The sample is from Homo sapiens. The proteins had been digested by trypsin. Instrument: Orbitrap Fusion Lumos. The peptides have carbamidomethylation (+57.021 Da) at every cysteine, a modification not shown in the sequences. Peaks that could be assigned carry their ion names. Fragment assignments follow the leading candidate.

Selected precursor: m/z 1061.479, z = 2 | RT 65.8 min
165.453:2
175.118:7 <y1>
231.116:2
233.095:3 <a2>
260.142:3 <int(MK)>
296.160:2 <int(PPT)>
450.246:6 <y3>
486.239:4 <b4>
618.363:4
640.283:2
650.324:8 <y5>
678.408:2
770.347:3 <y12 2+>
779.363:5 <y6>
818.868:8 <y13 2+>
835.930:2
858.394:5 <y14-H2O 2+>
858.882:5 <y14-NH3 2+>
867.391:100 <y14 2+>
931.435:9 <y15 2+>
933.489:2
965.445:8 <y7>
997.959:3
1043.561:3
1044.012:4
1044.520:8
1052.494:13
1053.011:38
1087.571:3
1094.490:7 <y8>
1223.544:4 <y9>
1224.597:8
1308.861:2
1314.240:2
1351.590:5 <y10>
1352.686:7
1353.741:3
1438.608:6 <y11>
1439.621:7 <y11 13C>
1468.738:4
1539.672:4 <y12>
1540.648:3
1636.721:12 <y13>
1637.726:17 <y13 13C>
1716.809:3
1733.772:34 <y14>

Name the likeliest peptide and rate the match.
* EMKPPTSQEEWEAEFQR: 99%

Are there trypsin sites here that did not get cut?
None.

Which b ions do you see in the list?
b4.